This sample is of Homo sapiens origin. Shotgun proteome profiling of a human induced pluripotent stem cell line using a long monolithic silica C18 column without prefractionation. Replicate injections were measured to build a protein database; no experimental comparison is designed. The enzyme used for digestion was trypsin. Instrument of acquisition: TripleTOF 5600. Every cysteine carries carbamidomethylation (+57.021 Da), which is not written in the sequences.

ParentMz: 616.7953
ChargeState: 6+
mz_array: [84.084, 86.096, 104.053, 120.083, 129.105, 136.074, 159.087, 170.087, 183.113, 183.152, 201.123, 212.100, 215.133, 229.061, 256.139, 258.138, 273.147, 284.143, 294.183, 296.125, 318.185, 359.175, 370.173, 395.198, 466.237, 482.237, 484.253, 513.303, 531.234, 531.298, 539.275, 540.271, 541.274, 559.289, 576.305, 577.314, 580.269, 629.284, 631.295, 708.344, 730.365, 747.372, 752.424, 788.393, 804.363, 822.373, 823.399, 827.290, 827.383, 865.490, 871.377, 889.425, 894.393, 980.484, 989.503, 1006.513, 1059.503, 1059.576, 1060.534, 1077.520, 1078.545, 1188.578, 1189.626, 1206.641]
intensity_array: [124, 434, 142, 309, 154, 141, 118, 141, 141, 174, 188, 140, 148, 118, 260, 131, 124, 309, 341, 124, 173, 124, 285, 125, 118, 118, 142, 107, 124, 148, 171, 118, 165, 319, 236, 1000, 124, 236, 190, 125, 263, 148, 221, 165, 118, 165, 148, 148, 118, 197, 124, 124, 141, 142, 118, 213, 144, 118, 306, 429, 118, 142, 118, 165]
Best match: KIGYNPDTVAFVPISGWNGDNMLEPSANMPWFK, very likely, 90%
Mods: none; Monoisotopic mass: 3694.7589 Da; Precursor error: -8.3 ppm; Matched intensity: 39%; Bond coverage: 8 of 32; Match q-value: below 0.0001; Stretches of unproven order: K1-N5, P6-D7, V9-E24, S26-N28, P30-W31, F32-K33
Fragment annotation: {"y4": 577.314, "imm(L/I)": 86.096, "y9": 1077.520, "y2": 294.183, "b5-NH3": 559.289, "imm(F)": 120.083, "int PSAN": 370.173, "b5": 576.305, "int PISGW": 541.274, "b7": 788.393, "y9-H2O": 1059.503, "y8": 980.484, "imm(M)": 104.053, "imm(Y)": 136.074, "y5": 708.344, "int NML": 359.175, "b8": 889.425}